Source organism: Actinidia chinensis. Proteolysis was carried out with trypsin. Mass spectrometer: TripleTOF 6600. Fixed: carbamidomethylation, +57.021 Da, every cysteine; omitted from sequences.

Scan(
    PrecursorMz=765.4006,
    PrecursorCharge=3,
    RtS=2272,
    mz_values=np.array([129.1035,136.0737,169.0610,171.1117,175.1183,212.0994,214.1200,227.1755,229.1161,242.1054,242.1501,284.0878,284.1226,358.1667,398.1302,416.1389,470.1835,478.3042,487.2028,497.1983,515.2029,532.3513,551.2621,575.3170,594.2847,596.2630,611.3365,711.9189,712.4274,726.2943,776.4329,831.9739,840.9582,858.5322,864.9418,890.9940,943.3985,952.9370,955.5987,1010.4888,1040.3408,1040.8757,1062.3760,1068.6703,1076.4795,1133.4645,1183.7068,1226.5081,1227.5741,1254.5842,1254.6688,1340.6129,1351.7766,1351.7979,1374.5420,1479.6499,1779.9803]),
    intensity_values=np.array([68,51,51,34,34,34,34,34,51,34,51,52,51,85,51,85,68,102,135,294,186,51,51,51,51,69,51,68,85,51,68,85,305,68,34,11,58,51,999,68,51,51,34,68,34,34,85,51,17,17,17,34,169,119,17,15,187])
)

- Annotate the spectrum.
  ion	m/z
y(1) +R	175.1183
y(7)	858.5322
y(8) +P	955.5987
y(8)(2+)	478.3042
y(9) +I	1068.6703
y(10) +D	1183.7068
y(12) +PA	1351.7979
y(13)(2+) +A	711.9189
y(14)(2+) +E	776.4329
y(15)(2+) +E	840.9582
y(16) +V	1779.9803
b(4)	416.1389
b(5) +V	515.2029
b(9)	943.3985
b(12) +PAD	1226.5081
b(2)-H2O	169.0610
b(3)-H2O	284.0878
b(4)-H2O	398.1302
b(5)-H2O	497.1983
b(6)-H2O	596.2630
b(7)-NH3	726.2943
internal NV	214.1200
internal LL	227.1755
internal VE	229.1161
internal PAD	284.1226

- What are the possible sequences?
  EGDNVVEEAPADIPSLLELKR (very strong, 99%)

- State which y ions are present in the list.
  y1, y7, y8, y9, y10, y12, y13, y14, y15 and y16.

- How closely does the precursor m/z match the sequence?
  Taking 765.4007 as the calculated m/z, the error equals -0.1 ppm.

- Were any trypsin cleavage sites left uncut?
  1, C-terminal to K20.